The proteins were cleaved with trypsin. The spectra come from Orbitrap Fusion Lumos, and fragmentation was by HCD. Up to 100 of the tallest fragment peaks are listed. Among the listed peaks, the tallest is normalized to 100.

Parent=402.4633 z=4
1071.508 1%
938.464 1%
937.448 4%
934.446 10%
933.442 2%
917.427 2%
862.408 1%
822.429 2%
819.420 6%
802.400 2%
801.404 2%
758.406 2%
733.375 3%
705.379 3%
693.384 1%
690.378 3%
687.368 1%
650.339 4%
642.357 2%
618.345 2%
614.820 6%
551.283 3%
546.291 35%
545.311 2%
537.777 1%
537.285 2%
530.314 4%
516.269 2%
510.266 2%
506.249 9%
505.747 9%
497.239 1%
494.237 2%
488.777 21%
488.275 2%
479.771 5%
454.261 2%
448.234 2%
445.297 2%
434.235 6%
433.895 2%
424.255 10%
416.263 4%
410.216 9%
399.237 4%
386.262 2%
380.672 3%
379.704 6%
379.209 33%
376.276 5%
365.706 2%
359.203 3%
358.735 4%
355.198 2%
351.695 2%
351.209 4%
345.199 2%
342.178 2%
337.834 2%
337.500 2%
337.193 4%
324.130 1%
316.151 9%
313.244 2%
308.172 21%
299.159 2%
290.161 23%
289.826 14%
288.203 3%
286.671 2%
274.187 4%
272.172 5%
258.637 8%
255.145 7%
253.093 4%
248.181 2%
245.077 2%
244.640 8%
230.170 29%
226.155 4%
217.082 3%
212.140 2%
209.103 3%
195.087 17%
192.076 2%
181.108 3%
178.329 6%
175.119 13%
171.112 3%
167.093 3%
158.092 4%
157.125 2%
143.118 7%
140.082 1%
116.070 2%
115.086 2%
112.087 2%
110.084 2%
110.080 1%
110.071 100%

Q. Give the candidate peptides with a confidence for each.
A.
* HGLAHDEMK[TMT6plex]SPR, 99%

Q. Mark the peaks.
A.
110.071: immonium H
112.087: immonium R-NH3
143.118: GL-CO internal
158.092: y1-NH3
167.093: a2
171.112: GL internal
175.119: y1
181.108: AH-CO internal
195.087: b2
209.103: AH internal
217.082: DE-CO internal
230.170: tag ion
245.077: DE internal
253.093: HD internal
255.145: y2-NH3
258.637: b5^2
272.172: y2
290.161: b3-H2O
308.172: b3
316.151: b6^2
324.130: AHD internal
342.178: y3-NH3
358.735: y4^2
359.203: y3
379.209: b4
380.672: b7^2
410.216: y8^3
424.255: y5^2
433.895: y9^3
445.297: K[TMT6plex]S internal
479.771: y6-H2O^2
488.275: a5
488.777: y6^2
516.269: b5
537.285: y7-H2O^2
537.777: y7-NH3^2
546.291: y7^2
614.820: y8^2
618.345: EMK[TMT6plex] internal
650.339: y9^2
705.379: EMK[TMT6plex]S internal
733.375: DEMK[TMT6plex] internal